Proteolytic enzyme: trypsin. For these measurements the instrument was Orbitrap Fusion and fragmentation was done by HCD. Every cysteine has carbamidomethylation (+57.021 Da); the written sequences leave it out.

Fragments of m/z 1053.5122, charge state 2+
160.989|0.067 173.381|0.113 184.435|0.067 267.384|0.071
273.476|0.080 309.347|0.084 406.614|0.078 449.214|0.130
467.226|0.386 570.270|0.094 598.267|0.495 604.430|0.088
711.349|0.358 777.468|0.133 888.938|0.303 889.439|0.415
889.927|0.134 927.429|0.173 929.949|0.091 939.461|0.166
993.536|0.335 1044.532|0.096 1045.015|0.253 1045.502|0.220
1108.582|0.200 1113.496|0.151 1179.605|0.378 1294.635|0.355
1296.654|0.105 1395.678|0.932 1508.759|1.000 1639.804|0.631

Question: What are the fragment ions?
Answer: 449.214 is b4-H2O | 467.226 is b4 | 570.270 is a5 | 598.267 is b5 | 711.349 is b6 | 777.468 is y6 | 888.938 is y15^2+ | 889.439 is y15^2+ iso1 | 927.429 is b8 | 939.461 is y16^2+ | 993.536 is y8 | 1045.015 is precursor-NH3^2+ | 1108.582 is y9 | 1113.496 is b10 | 1179.605 is y10 | 1294.635 is y11 | 1395.678 is y12 | 1508.759 is y13 | 1639.804 is y14

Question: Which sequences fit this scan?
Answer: DLTHMLTDADSEFLQITR
Posterior probability: 99%

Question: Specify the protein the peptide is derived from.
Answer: [acyl-carrier-protein] S-malonyltransferase (baeC, A0A0D8FSJ5), residues 39 to 56.

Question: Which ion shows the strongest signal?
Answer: What appears at m/z 1508.759 is y13, namely the last 13 residues (LTDADSEFLQITR), charge 1+.

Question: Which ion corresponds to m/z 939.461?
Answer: m/z 939.461 is identified as y16^2+, representing the last 16 residues (THMLTDADSEFLQITR), charge 2+.